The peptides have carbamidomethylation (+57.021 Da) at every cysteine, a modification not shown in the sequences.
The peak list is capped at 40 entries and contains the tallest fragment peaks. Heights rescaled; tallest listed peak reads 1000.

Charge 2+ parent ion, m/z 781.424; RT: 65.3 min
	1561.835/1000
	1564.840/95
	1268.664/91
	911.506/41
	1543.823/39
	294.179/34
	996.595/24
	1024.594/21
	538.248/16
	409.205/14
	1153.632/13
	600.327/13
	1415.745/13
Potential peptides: {"AMQLRPTLIEDFK": "confident"}
Monoisotopic mass: 1560.8334 Da | Bonds covered: 6 of 12
Fragment assignments: {"294.179": "y2+", "409.205": "y3+", "538.248": "y4+", "600.327": "b5+", "911.506": "b8+", "1024.594": "b9+", "1153.632": "b10+", "1268.664": "b11+", "1415.745": "b12+", "996.595": "a9+", "1561.835": "p+"}

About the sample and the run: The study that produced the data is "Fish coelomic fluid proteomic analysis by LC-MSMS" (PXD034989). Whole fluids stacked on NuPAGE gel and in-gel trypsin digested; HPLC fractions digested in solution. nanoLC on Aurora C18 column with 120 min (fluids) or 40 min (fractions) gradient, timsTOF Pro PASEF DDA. Protein cleavage by trypsin. MS used: timsTOF Pro.